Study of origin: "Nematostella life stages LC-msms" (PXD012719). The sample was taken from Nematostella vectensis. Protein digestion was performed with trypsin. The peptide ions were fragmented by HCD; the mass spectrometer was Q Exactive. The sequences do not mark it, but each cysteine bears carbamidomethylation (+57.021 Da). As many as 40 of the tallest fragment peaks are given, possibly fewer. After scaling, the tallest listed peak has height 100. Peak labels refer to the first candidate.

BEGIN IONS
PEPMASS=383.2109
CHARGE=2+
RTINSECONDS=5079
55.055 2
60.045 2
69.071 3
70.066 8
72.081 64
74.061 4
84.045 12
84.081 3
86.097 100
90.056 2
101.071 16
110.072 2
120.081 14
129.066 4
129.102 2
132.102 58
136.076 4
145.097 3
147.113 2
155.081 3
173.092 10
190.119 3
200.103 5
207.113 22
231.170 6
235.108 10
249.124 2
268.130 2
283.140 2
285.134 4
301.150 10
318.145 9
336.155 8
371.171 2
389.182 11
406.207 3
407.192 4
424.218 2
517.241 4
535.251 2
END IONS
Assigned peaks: 132.102 -> y1 +I; 231.170 -> y2 +V; 235.108 -> b2 +SF; 336.155 -> b3 +T; 407.192 -> b4 +A; 535.251 -> b5 +Q; 318.145 -> b3-H2O; 389.182 -> b4-H2O; 517.241 -> b5-H2O; 60.045 -> a1; 207.113 -> a2; 145.097 -> internal TA-CO; 155.081 -> internal TA-H2O; 173.092 -> internal TA; 200.103 -> internal AQ; 249.124 -> internal FT; 283.140 -> internal TAQ-H2O; 301.150 -> internal TAQ; 72.081 -> imm(V); 74.061 -> imm(T); 84.045 -> imm(Q-NH3); 86.097 -> imm(L/I); 101.071 -> imm(Q); 120.081 -> imm(F)
Rank 1: SFTAQVI - 0.95
Molecular formula: C35H56N8O11 | Monoisotopic mass: 764.4069 Da | Error: +0.5 ppm | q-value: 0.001 | Measured neutral mass: 764.407 Da | Order taken from the database: S1-F2